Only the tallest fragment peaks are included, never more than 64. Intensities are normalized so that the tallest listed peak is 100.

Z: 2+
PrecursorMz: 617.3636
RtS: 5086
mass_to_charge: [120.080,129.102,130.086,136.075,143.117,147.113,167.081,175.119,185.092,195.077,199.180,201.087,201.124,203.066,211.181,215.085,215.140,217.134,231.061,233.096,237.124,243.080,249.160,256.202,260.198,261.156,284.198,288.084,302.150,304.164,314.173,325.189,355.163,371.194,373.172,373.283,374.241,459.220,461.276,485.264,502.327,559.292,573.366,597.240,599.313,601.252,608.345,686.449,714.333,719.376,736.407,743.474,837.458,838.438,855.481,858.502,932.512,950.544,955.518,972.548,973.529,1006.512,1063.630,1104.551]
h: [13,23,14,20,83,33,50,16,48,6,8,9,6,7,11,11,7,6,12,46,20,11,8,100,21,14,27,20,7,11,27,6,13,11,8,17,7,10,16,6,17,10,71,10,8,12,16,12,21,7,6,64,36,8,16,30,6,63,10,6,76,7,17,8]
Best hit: [+57.0215]-LIITQFSLNK (80%)
Precursor neutral mass: 1232.713 Da
Peak labels: imm F (120.080) | y(1)-H2O (129.102) | y(1)-NH3 (130.086) | a(1) (143.117) | y(1) (147.113) | a(2) (256.202) | y(2) (261.156) | b(2) (284.198) | y(3) (374.241) | y(4) (461.276) | y(5) (608.345) | y(6)-NH3 (719.376) | y(6) (736.407) | y(7) (837.458) | y(8)-H2O (932.512) | y(8) (950.544) | y(9) (1063.630)

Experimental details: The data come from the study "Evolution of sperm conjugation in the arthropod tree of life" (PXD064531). Proteolysis was carried out with trypsin. Run on Orbitrap Fusion Lumos.